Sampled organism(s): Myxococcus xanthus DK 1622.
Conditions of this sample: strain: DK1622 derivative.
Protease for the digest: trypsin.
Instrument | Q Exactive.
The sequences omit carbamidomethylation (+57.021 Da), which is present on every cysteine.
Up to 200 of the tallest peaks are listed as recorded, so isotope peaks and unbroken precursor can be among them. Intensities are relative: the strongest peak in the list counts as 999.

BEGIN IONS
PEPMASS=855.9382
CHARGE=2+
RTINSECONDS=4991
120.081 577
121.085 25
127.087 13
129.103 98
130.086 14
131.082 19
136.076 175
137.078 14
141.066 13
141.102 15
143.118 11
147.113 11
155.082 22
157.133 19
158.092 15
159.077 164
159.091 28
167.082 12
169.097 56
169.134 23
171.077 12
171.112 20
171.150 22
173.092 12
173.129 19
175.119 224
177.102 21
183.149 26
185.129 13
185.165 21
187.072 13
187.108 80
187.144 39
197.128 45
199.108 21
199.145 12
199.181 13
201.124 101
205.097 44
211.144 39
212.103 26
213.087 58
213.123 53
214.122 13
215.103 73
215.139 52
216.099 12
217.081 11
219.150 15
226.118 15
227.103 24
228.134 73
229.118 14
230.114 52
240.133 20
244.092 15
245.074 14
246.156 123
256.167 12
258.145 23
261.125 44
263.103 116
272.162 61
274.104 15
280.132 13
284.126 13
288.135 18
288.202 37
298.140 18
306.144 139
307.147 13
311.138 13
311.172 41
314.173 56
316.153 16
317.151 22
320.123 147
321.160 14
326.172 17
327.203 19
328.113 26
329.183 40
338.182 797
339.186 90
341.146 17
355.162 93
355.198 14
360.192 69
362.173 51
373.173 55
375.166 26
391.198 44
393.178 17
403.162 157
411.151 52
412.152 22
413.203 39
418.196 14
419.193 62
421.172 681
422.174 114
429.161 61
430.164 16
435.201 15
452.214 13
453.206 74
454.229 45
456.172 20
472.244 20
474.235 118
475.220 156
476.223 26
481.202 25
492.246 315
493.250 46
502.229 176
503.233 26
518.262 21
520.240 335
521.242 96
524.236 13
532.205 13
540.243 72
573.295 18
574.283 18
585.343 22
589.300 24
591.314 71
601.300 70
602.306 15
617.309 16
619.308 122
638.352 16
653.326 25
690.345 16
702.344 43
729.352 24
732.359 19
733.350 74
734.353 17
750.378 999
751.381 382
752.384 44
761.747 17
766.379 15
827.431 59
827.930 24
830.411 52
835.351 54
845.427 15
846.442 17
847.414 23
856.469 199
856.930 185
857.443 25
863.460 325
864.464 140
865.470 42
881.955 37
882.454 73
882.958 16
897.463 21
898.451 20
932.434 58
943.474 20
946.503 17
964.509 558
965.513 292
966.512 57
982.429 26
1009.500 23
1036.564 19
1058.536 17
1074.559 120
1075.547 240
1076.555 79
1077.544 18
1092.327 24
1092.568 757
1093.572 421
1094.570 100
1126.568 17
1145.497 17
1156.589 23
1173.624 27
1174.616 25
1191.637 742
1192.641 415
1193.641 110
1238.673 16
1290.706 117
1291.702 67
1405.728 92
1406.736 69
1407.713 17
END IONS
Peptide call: TGFDVVQTLPLSDYR
Confidence: very high
Mods: none | Formula: C77H119N19O25 | Monoisotopic mass: 1709.8625 Da | Matched intensity: 79% | Backbone bonds with an ion: 13 of 14 | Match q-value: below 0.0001 | Order taken from the database: T1-G2
Assigned peaks: y6 (750.378), y2 (338.182), y9 (1092.568), y10 (1191.637), b4 (421.172), Imm-F (120.081), y8 (964.509), y9 M+1 (1093.572), y10 M+1 (1192.641), y6 M+1 (751.381), b5 (520.240), y7 (863.460), a5 (492.246), y8 M+1 (965.513), y9-NH3 (1075.547), y1 (175.119), b5-H2O (502.229), Imm-Y (136.076), b2 (159.077), b4-H2O (403.162), internal GFD (320.123), y7 M+1 (864.464), b3 (306.144), b6 (619.308), y9-H2O (1074.559), y11 (1290.706), internal FD (263.103), b4 M+1 (422.174), y10 M+2 (1193.641), internal LS (201.124), y9 M+2 (1094.570), b5 M+1 (521.242), y12 (1405.728), y2 M+1 (339.186), internal DV-CO (187.108), y9-NH3 M+1 (1076.555), y3 (453.206), y6-NH3 (733.350), internal DV (215.103), internal VQ (228.134), y4 (540.243), a6 (591.314), b6-H2O (601.300), y12 M+1 (1406.736), y11 M+1 (1291.702), internal GFDV (419.193), y8 M+2 (966.512), internal DVV (314.173), b8-H2O (830.411), internal TL (215.139), internal QT (230.114), internal FDV (362.173), a5 M+1 (493.250), internal TL-H2O (197.128), y6 M+2 (752.384), internal GF (205.097), y7 M+2 (865.470), internal VQT-H2O (311.172), internal VQT (329.183), internal PLSD (413.203), internal LP (211.144), internal TL-CO (187.144), y10-H2O (1173.624), internal LP-CO (183.149), b5-H2O M+1 (503.233), internal QT-H2O (212.103), Imm-F M+1 (121.085), y5 (653.326), b7-H2O (729.352), internal VV-CO (171.150), internal GF-CO (177.102), internal LS-CO (173.129), internal VVQ (327.203), a2 (131.082), b3-H2O (288.135), internal LSD-H2O (298.140), y6-NH3 M+1 (734.353), y8-H2O (946.503), y7-NH3 (846.442), a4 (393.178), internal LSD (316.153), y3-H2O (435.201), y1-NH3 (158.092), b6-H2O M+1 (602.306), Imm-Y M+1 (137.078), b2-H2O (141.066), b3 M+1 (307.147), internal VV (199.145)